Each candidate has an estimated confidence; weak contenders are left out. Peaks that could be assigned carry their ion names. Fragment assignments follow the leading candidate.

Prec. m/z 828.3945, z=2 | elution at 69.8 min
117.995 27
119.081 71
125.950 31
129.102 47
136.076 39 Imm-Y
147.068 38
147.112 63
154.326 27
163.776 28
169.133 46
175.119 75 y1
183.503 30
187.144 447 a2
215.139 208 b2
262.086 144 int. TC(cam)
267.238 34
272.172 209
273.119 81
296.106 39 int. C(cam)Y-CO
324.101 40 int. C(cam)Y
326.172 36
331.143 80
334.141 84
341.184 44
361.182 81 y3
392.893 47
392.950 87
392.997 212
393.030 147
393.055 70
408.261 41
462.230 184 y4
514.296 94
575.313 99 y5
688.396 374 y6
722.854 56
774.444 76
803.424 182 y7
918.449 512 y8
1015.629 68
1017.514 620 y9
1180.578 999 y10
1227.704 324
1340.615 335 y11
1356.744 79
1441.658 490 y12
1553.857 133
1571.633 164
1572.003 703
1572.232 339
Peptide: TLTC(cam)YVDDLITGER - strong
Modifications: carbamidomethylation on C4 | Molecular formula: C70H114N18O26S | Theoretical neutral mass: 1654.7872 Da | Error: -7.7 ppm | Cleavages seen: 11 of 13 | Precursor neutral mass: 1654.774 Da | Order taken from the database: T1-L2, G12-E13

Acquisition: organism=Schistosoma mansoni. Recorded for this sample: material: esophageal fragment of adult worm; time: adult, 45 days after mouse infection. Digestion was done with trypsin. The experiment used Q Exactive HF as its mass spectrometer.